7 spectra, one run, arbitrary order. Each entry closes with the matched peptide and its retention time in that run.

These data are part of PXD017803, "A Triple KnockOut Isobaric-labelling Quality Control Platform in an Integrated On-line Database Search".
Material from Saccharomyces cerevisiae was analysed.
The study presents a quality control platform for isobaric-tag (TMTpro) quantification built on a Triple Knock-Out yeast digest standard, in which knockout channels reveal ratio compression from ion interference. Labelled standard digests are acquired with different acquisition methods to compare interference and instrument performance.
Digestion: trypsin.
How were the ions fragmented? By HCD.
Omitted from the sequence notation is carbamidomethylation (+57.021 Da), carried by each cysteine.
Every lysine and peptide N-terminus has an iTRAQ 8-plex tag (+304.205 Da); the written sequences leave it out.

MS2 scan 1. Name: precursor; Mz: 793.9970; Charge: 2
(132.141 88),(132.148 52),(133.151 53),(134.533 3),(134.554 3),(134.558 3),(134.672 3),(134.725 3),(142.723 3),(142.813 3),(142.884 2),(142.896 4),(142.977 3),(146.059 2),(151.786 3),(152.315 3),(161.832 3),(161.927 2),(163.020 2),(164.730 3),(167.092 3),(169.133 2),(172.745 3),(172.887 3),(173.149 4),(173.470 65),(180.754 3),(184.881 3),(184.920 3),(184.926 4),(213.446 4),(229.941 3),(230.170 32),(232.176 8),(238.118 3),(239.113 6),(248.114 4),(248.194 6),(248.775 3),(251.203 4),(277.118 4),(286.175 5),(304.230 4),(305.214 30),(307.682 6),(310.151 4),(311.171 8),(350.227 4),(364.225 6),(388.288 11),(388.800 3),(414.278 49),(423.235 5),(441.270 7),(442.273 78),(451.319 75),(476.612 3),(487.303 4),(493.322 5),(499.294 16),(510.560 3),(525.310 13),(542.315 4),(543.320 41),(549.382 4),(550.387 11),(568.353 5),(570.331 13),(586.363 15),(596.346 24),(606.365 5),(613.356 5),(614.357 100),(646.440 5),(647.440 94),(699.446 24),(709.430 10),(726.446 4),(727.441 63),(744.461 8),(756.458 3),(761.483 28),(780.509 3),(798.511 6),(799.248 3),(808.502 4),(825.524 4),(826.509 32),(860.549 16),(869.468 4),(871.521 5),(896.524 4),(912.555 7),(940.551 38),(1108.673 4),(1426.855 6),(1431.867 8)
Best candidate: HTAIVNPVK (almost certain)
Labelled peaks:
y1 451.319
y2 550.387
y3 647.440
y4 761.483
y5 860.549
b1 442.273
b2 543.320
b3 614.357
b4 727.441
b4²⁺ 364.225
b5 826.509
b6 940.551
y4-NH3 744.461
b2-H2O 525.310
b3-H2O 596.346
b4-H2O 709.430
b5-H2O 808.502
a1 414.278
a3 586.363
a4 699.446
a5 798.511
a6 912.555
TAI internal 286.175
VNP internal 311.171
tag ion 305.214
Elution time: 6.9 minutes

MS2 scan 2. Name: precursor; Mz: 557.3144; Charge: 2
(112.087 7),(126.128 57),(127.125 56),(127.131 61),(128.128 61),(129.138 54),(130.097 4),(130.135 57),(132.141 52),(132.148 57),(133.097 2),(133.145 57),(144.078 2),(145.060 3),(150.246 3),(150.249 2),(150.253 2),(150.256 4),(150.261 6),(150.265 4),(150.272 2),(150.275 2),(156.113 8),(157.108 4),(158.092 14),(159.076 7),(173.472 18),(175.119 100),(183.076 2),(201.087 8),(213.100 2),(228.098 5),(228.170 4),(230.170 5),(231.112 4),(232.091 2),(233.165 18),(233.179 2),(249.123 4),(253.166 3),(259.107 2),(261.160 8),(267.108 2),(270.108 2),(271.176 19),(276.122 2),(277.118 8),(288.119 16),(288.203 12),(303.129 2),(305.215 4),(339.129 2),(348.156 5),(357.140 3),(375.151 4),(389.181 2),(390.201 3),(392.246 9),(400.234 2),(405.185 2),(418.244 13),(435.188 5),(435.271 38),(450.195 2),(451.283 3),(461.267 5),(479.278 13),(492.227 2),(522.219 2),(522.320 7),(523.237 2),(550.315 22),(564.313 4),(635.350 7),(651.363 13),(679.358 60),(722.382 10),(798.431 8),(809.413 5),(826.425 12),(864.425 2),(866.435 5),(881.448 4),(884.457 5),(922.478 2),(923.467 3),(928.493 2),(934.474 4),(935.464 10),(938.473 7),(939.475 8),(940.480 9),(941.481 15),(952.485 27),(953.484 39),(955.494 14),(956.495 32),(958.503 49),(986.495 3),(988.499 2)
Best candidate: SSAEFLR (almost certain)
Labelled peaks:
y1 175.119
y2 288.203
y3 435.271
y4 564.313
y5 635.350
y6 722.382
b1 392.246
b2 479.278
b3 550.315
b4 679.358
b5 826.425
y1-H2O 157.108
y1-NH3 158.092
y2-NH3 271.176
y3-NH3 418.244
b2-H2O 461.267
a2 451.283
a3 522.320
a4 651.363
a5 798.431
SAE-H2O internal 270.108
SAE internal 288.119
AEF internal 348.156
EFL internal 390.201
SAEF internal 435.188
R-NH3 immonium 112.087
tag ion 305.215
Elution time: 6.8 minutes

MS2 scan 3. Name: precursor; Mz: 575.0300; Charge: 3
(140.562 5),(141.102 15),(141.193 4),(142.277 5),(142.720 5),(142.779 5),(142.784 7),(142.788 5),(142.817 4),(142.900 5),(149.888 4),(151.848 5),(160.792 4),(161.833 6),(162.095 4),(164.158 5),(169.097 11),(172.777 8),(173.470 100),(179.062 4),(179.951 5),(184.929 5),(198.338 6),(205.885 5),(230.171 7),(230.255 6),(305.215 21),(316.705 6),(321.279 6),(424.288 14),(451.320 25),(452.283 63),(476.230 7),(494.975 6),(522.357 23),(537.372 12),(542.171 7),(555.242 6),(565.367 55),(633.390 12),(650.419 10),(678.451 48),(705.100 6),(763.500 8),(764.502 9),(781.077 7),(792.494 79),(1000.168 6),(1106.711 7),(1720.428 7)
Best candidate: FILNPALQAK (almost certain)
Labelled peaks:
y1 451.320
y2 522.357
y3 650.419
y4 763.500
b1 452.283
b2 565.367
b3 678.451
b4 792.494
y3-NH3 633.390
a1 424.288
a2 537.372
a4 764.502
PA-CO internal 141.102
PA internal 169.097
tag ion 305.215
Elution time: 33.9 minutes

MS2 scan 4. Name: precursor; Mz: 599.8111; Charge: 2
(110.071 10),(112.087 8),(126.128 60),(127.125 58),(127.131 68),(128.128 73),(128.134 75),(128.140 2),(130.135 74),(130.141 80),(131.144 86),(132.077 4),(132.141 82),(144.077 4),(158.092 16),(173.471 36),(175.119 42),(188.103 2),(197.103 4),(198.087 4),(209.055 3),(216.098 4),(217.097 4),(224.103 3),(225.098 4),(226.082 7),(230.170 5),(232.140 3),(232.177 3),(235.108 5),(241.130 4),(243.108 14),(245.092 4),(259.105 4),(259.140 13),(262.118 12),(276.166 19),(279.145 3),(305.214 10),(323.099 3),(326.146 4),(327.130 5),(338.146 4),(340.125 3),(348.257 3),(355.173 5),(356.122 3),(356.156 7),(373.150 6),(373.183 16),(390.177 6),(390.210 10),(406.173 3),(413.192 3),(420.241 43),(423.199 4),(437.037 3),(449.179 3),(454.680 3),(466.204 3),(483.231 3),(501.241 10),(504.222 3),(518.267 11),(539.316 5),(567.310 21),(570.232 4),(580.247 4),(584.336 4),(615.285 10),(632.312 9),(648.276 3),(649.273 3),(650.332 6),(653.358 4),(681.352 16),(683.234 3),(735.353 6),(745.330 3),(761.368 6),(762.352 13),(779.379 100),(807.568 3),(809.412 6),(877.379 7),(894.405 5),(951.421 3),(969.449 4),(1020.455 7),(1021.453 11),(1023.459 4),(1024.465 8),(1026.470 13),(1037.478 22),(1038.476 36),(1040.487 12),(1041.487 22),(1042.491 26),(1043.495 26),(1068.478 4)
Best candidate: DFNQNTR (almost certain)
Labelled peaks:
y1 175.119
y2 276.166
y3 390.210
y4 518.267
y5 632.312
y6 779.379
b1 420.241
b2 567.310
b3 681.352
b4 809.412
y1-NH3 158.092
y2-NH3 259.140
y3-NH3 373.183
y4-NH3 501.241
y5-NH3 615.285
y6-H2O 761.368
y6-NH3 762.352
a2 539.316
a3 653.358
FNQ internal 390.177
FNQN internal 504.222
R-NH3 immonium 112.087
tag ion 305.214
Elution time: 3.7 minutes

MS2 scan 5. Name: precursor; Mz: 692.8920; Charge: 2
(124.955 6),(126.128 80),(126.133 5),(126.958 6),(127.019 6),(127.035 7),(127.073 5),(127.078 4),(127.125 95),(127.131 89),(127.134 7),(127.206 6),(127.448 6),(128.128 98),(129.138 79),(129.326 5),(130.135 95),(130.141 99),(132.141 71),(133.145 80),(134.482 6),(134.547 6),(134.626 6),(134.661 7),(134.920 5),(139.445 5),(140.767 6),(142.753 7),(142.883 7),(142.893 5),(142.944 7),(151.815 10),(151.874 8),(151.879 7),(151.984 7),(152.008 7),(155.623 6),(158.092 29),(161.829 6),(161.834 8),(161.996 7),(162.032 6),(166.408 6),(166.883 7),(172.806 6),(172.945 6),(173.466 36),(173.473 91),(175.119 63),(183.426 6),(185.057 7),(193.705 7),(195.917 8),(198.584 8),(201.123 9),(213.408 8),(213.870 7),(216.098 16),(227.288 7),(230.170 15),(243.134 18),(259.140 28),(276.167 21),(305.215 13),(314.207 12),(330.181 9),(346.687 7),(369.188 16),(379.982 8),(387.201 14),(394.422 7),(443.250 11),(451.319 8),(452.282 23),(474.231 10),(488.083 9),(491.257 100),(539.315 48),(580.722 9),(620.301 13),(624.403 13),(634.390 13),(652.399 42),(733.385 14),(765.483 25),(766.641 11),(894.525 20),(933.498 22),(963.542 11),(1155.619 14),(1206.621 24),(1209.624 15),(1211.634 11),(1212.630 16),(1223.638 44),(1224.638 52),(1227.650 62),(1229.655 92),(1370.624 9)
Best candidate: FSIIESQTR (almost certain)
Labelled peaks:
y1 175.119
y2 276.167
y4 491.257
y5 620.301
y6 733.385
y8 933.498
b1 452.282
b2 539.315
b3 652.399
b4 765.483
b5 894.525
y1-NH3 158.092
y2-NH3 259.140
y3-NH3 387.201
y4-NH3 474.231
b3-H2O 634.390
b6-H2O 963.542
a3 624.403
SII internal 314.207
SIIE internal 443.250
tag ion 305.215
Elution time: 17.7 minutes

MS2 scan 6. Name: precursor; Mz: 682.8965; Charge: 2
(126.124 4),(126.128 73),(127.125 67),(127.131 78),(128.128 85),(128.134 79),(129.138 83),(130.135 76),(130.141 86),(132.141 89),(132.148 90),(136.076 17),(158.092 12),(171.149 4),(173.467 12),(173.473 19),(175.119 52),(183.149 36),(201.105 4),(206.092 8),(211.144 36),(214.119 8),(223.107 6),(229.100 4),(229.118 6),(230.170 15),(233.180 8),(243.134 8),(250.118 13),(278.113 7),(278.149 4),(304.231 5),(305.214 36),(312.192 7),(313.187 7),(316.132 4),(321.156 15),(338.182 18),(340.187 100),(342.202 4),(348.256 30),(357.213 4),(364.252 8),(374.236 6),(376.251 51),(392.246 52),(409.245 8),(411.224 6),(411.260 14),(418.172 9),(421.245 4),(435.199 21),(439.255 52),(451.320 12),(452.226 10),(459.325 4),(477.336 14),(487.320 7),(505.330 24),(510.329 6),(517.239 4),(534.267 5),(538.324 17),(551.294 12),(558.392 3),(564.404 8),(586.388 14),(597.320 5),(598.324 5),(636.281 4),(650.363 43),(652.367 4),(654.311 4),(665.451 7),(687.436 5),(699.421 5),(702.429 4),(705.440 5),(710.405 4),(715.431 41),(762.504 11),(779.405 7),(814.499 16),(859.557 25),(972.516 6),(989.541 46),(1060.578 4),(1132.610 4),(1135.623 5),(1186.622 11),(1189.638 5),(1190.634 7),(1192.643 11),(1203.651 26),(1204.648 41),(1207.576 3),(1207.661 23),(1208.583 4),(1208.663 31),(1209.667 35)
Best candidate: APLEVVNYR (almost certain)
Labelled peaks:
y1 175.119
y2 338.182
y3 452.226
y4 551.294
y5 650.363
y6 779.405
y8 989.541
b1 376.251
b3 586.388
b4 715.431
b5 814.499
y1-NH3 158.092
y2-NH3 321.156
y3-NH3 435.199
y4-NH3 534.267
y8-NH3 972.516
a1 348.256
a3 558.392
a4 687.436
Y immonium 136.076
tag ion 305.214
Elution time: 16.6 minutes

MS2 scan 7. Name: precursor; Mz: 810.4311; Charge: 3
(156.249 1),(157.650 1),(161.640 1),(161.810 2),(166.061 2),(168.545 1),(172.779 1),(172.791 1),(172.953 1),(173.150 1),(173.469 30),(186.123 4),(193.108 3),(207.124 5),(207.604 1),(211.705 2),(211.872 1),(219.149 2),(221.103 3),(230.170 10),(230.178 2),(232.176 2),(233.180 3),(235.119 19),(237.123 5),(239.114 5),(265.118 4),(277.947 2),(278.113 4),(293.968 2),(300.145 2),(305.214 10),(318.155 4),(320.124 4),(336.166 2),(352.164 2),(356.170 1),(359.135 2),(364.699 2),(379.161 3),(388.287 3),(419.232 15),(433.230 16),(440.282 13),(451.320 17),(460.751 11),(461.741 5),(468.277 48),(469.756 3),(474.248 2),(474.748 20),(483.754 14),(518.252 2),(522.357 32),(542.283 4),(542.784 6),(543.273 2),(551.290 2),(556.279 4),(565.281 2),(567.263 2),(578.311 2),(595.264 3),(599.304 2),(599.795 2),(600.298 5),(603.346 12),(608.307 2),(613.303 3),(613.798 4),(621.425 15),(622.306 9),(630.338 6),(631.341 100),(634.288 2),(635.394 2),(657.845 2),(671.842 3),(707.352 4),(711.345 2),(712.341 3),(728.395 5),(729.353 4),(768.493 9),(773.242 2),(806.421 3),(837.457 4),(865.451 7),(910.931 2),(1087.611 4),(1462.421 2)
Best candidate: YYPHTYNVDGFFVAK (almost certain)
Labelled peaks:
y1 451.320
y2 522.357
y3 621.425
y4 768.493
y7 1087.611
b1 468.277
b2 631.341
b3 728.395
b4 865.451
b4²⁺ 433.230
b5²⁺ 483.754
b6²⁺ 565.281
b7²⁺ 622.306
b8²⁺ 671.842
b9²⁺ 729.353
b5-H2O²⁺ 474.748
b6-H2O²⁺ 556.279
b7-H2O²⁺ 613.303
b7-NH3²⁺ 613.798
a1 440.282
a2 603.346
a4 837.457
PH-CO internal 207.124
HT-H2O internal 221.103
PH internal 235.119
TY-CO internal 237.123
HT internal 239.114
TY internal 265.118
YN internal 278.113
PHT-H2O internal 318.155
DGF internal 320.124
PHT internal 336.166
GFF internal 352.164
TYN internal 379.161
PHTYNV internal 712.341
tag ion 305.214
Elution time: 30.8 minutes